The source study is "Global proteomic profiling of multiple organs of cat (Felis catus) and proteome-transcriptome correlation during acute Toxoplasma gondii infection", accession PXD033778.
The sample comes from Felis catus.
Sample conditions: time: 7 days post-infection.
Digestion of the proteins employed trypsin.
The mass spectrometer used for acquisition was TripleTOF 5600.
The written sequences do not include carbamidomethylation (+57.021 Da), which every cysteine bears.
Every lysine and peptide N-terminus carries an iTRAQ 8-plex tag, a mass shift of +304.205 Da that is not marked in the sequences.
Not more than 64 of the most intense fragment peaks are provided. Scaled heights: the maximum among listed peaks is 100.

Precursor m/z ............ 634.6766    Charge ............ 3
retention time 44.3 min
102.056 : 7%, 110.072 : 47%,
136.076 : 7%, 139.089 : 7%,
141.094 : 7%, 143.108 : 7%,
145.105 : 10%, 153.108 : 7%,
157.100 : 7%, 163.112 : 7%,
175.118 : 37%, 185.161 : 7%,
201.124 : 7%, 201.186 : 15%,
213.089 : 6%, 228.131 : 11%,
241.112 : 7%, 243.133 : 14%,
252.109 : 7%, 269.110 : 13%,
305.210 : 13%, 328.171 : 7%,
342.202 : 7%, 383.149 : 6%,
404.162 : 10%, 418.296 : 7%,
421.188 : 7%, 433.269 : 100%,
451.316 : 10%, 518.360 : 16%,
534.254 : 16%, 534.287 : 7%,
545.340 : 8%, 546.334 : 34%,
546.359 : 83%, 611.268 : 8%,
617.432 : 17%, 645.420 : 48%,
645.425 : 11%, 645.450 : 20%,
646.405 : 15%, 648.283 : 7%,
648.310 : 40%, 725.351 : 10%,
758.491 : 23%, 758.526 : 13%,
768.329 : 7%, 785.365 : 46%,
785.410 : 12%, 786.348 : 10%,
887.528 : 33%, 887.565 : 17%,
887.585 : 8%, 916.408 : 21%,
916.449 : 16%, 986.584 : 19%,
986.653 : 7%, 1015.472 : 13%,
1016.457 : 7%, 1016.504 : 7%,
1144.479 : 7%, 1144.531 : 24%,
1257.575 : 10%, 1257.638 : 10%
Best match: QLVLEVMHNLMDR, 0.99
Calculated monoisotopic mass: 1901.0170 Da | Error: -4.7 ppm | Explained intensity: 52% | Bond coverage: 10 of 12 | Taxon: Felis catus | Neutral mass: 1901.008 Da | Residues whose order the peaks leave open: N9-L10, M11-D12
Annotation: 110.072: imm(H), 175.118: y1, 228.131: int NL, 243.133: int LE, 252.109: int HN, 305.210: cleaved tag, 342.202: int VLE, 383.149: int MHN, 404.162: y3-17, 421.188: y3, 433.269: b1, 518.360: a2, 546.359: b2, 617.432: a3, 645.425: b3, 648.310: y5, 785.365: y6, 887.565: b5, 916.408: y7, 1015.472: y8, 1144.531: y9